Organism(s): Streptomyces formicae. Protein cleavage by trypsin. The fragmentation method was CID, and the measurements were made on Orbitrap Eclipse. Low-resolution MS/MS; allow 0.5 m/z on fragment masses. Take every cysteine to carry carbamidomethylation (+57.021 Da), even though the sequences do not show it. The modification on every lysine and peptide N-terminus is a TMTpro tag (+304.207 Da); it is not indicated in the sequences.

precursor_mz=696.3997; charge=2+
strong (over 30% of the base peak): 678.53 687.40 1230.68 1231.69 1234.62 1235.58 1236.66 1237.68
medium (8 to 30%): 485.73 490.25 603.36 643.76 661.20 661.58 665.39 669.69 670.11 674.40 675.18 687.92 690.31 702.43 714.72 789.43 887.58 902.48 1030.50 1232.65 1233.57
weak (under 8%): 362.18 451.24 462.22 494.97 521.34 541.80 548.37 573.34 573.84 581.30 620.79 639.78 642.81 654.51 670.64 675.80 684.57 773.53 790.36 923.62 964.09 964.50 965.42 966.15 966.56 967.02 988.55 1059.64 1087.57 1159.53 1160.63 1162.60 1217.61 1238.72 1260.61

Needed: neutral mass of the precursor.
1390.785 Da, found by subtracting 1.00728 from the m/z and multiplying the difference by 2.

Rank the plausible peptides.
#1 GQLVANTATGR (prob. 99%)

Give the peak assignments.
690.31 y7, 789.43 y8, 902.48 y9, 1030.50 y10, 362.18 b1, 490.25 b2, 603.36 b3, 702.43 b4, 773.53 b5, 887.58 b6, 988.55 b7, 1059.64 b8, 1160.63 b9, 1217.61 b10, 462.22 a2, 674.40 a4, 687.40 precursor-H2O²⁺, 790.36 y8 13C

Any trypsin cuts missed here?
No, none.

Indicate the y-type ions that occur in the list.
y7, y8, y9 and y10.